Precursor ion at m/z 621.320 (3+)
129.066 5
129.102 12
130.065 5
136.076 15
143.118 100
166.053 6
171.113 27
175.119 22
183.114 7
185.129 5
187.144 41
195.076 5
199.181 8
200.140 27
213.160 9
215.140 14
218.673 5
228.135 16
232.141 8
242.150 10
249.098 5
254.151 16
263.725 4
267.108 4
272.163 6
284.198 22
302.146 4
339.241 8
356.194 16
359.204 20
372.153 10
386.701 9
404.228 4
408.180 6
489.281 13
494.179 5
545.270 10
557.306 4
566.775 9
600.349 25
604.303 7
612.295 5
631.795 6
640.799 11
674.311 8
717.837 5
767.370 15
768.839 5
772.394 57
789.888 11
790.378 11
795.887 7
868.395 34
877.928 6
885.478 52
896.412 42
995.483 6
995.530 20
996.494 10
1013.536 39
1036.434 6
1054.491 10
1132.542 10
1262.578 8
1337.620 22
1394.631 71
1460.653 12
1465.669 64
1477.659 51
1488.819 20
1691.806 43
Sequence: GIILAGGPESVH(+57.02)EADSPR
Confidence: fairly high
PTMs: carbamidomethylation on H12
Chemical formula: C79H128N24O28
Theoretical neutral mass: 1860.9330 Da
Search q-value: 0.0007
Protein: GMP synthase [glutamine-hydrolyzing] (guaA, Q9HXM6)
Neutral mass: 1860.938 Da
Peak assignments: 129.066 -> int. AG, 143.118 -> a2, 171.113 -> b2, 175.119 -> y1, 185.129 -> int. LA, 242.150 -> int. LAG, 284.198 -> b3, 359.204 -> y3, 545.270 -> y5, 631.795 -> y11-H2O(2+), 640.799 -> y11(2+), 674.311 -> y6, 789.888 -> y15(2+), 795.887 -> b16(2+), 868.395 -> y7, 1054.491 -> y9, 1262.578 -> y11-H2O, 1337.620 -> y12, 1394.631 -> y13, 1465.669 -> y14

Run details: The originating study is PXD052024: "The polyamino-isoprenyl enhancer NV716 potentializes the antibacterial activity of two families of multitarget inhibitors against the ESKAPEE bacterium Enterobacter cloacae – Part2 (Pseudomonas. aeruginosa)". organism=Pseudomonas aeruginosa BWHPSA046. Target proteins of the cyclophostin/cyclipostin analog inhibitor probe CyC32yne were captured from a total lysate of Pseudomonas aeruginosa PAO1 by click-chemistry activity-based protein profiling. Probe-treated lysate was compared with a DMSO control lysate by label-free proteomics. Conditions of this sample: strain: PAO1; material: total cell lysate; extract: streptavidin enrichment of desthiobiotin-clicked proteins. Proteins were subjected to digestion with trypsin. The instrument used was Q Exactive Plus. Where isotope peaks gave a fragment's charge, it was converted to its singly charged m/z.